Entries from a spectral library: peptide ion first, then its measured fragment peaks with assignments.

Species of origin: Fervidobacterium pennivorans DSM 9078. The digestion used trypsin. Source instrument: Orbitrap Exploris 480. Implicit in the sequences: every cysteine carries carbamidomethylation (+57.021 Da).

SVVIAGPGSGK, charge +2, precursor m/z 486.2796
120.081 9
129.102 100 y1-H2O
130.086 10 y1-NH3
136.076 33
147.113 14 y1
159.113 30 a2
175.119 10
183.149 22
185.165 10
187.108 30 b2
191.085 8
195.088 8
201.124 11
211.145 14
226.539 22
226.572 11
229.119 8
229.155 30
235.119 18
286.177 12 b3
300.192 11
334.951 8
375.682 9
423.233 16
445.239 9 y5
454.274 15
470.264 8
502.260 19 y6
573.298 27 y7
617.340 15
625.287 12
642.318 15
651.305 13
652.301 20
669.309 19
670.316 39
686.385 17 y8
740.341 10
785.454 10 y9
990.451 8
Confidence: very strong, 99%

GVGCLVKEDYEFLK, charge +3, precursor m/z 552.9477
120.081 15 Imm-F
129.102 100 a2
130.086 7 y1-NH3
136.076 6 Imm-Y
147.113 12 y1
157.097 13 b2
175.119 2
185.164 2
190.064 2 int GC-CO
199.180 2
201.033 2
218.059 15 int GC
226.553 4
228.170 2 int VK
240.134 7
246.127 2
260.197 5 y2
331.143 11 int GCL
407.265 4 y3
430.211 2 int VGCL
536.276 4 y8++
585.808 2 y9++
665.275 2
669.334 4
699.371 4 y5
716.842 2
750.874 10 y12++
802.376 2
806.395 4
812.343 3
814.396 3 y6
849.436 2
919.478 3
925.426 3 y7-H2O
943.439 9 y7
1071.534 11 y8
1094.481 4
1170.603 5 y9
1241.551 3
1283.689 2 y10
Confidence: very strong, 99%